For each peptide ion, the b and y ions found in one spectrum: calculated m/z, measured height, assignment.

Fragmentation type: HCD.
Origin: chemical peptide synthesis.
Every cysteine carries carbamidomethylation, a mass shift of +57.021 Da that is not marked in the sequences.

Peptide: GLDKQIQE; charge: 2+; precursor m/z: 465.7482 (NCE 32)
148.060 = 84 = y1
171.113 = 41 = b2
276.119 = 27 = y2
286.140 = 11 = b3
389.203 = 7 = y3
414.235 = 32 = b4
542.293 = 100 = b5
645.357 = 13 = y5
655.377 = 81 = b6
760.384 = 28 = y6
783.436 = 6 = b7

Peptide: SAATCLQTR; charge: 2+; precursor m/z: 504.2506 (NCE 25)
159.076 = 100 = b2
175.119 = 8 = y1
230.114 = 51 = b3
276.167 = 21 = y2
331.161 = 22 = b4
339.174 = 25 = y5++
389.697 = 45 = y6++
404.225 = 35 = y3
425.216 = 62 = y7++
460.735 = 7 = y8++
491.192 = 4 = b5
517.309 = 47 = y4
604.276 = 3 = b6
677.340 = 84 = y5
732.334 = 2 = b7
778.388 = 83 = y6
833.382 = 1 = b8
849.425 = 73 = y7
920.462 = 1 = y8

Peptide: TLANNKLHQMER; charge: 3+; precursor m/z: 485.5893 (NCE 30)
175.119 = 10 = y1
215.139 = 18 = b2
286.176 = 1 = b3
304.162 = 2 = y2
350.663 = 2 = y5++
407.205 = 2 = y6++
435.202 = 6 = y3
471.253 = 2 = y7++
528.274 = 15 = y8++
563.261 = 12 = y4
585.296 = 22 = y9++
620.814 = 100 = y10++
677.356 = 9 = y11++
700.320 = 24 = y5
813.404 = 13 = y6
1055.542 = 2 = y8

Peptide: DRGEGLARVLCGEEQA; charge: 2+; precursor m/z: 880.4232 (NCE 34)
218.114 = 5 = y2
272.135 = 10 = b2
428.225 = 5 = b8++
458.199 = 15 = b4
707.349 = 20 = b13++
771.870 = 20 = b14++
822.910 = 100 = y15++
835.899 = 10 = b15++
1302.647 = 5 = y12

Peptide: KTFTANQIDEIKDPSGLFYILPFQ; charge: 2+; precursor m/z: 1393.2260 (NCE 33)
147.076 = 19 = y1
230.150 = 1 = b2
294.145 = 23 = y2
377.218 = 3 = b3
391.198 = 100 = y3
478.266 = 2 = b4
504.282 = 35 = y4
549.303 = 5 = b5
663.346 = 3 = b6
752.886 = 1 = b13++
791.405 = 5 = b7
904.489 = 8 = b8
929.981 = 3 = b17++
1003.515 = 5 = b18++
1019.516 = 6 = b9
1085.047 = 9 = b19++
1119.078 = 2 = y19++
1141.589 = 11 = b20++
1148.558 = 4 = b10
1184.635 = 3 = y10
1198.131 = 7 = b21++
1261.642 = 7 = b11

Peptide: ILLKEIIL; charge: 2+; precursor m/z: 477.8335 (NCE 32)
132.102 = 51 = y1
227.175 = 34 = b2
245.186 = 12 = y2
340.259 = 6 = b3
355.744 = 1 = b6++
468.354 = 8 = b4
597.397 = 71 = b5
615.408 = 10 = y5
710.481 = 100 = b6
728.492 = 29 = y6
823.565 = 21 = b7
841.576 = 8 = y7

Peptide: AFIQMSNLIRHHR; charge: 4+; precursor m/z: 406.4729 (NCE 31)
175.119 = 70 = y1
219.113 = 38 = b2
225.122 = 11 = y3++
303.173 = 7 = y4++
312.178 = 13 = y2
332.197 = 9 = b3
359.715 = 17 = y5++
416.257 = 25 = y6++
449.237 = 12 = y3
460.255 = 8 = b4
473.278 = 45 = y7++
516.794 = 79 = y8++
582.314 = 100 = y9++
646.344 = 80 = y10++
702.886 = 5 = y11++

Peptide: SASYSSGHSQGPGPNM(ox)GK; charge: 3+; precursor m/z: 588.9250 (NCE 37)
147.113 = 8 = y1
159.076 = 100 = b2
204.134 = 20 = y2
246.108 = 21 = b3
281.636 = 2 = y5++
351.170 = 11 = y3
358.673 = 8 = y7++
465.213 = 7 = y4
525.218 = 2 = b11++
562.265 = 20 = y5
563.259 = 16 = y11++
591.770 = 5 = y12++
602.255 = 3 = b13++
619.287 = 21 = y6
635.286 = 10 = y13++
678.802 = 30 = y14++
716.340 = 28 = y7
760.333 = 10 = y15++
773.361 = 38 = y8
777.316 = 3 = b8
803.849 = 11 = y16++
901.420 = 5 = y9
988.452 = 26 = y10
1125.511 = 2 = y11
1182.532 = 2 = y12
1269.564 = 2 = y13
1356.596 = 3 = y14

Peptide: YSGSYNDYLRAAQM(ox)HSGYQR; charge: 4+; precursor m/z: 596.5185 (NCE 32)
175.119 = 19 = y1
251.103 = 82 = b2
303.178 = 3 = y2
308.124 = 4 = b3
374.180 = 17 = y6++
447.698 = 14 = y7++
466.241 = 4 = y3
478.574 = 3 = y12+++
511.727 = 3 = y8++
523.262 = 44 = y4
532.928 = 12 = y13+++
547.246 = 4 = y9++
609.285 = 26 = y15+++
610.294 = 99 = y5
660.815 = 24 = y11++
663.639 = 58 = y16+++
692.650 = 39 = y17+++
694.299 = 4 = b18+++
711.657 = 100 = y18+++
717.357 = 24 = y12++
740.668 = 89 = y19+++
747.353 = 44 = y6
798.889 = 46 = y13++
856.402 = 50 = y14++
887.386 = 6 = b15++
894.389 = 10 = y7
913.424 = 83 = y15++
994.955 = 24 = y16++
1022.447 = 4 = y8
1038.471 = 10 = y17++

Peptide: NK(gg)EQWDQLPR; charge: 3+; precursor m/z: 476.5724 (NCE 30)
136.589 = 4 = y2++
175.119 = 32 = y1
193.132 = 1 = y3++
243.619 = 1 = b3++
257.161 = 2 = y4++
272.172 = 83 = y2
357.188 = 30 = b2
385.256 = 53 = y3
400.688 = 1 = b5++
407.714 = 2 = y6++
486.231 = 16 = b3
513.314 = 100 = y4
614.289 = 23 = b4
627.299 = 3 = b9++
628.341 = 80 = y5
657.333 = 5 = y9++
800.369 = 4 = b5
814.421 = 22 = y6
915.396 = 5 = b6
942.479 = 3 = y7